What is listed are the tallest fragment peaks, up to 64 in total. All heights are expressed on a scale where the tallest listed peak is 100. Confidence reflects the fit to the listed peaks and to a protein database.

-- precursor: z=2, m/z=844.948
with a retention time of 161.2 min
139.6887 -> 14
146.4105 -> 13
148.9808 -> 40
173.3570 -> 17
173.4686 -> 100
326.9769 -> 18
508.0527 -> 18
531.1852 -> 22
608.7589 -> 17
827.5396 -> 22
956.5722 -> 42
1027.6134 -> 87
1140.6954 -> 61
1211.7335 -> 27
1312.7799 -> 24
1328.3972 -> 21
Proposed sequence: SC(+58.01)QTALAEILDVLVR, fairly confident, 90%
Mods: carboxymethylation on C2
Chemical formula: C72H125N19O25S
Calculated monoisotopic mass: 1687.8815 Da
Matched intensity: 52%
Cleavages seen: 6 of 14
Residues whose order the peaks leave open: S1-Q3, I9-R15
Labelled peaks:
531.1852 b5-H2O
827.5396 y7
956.5722 y8
1027.6134 y9
1140.6954 y10
1211.7335 y11
1312.7799 y12

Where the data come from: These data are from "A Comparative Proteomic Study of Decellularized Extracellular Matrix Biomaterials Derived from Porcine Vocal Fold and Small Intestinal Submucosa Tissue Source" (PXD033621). The sample derives from Sus scrofa. Sample conditions: material: vocal fold; treatment: native (not decellularized). Enzyme: trypsin. Measurements were performed with Orbitrap Fusion as the instrument.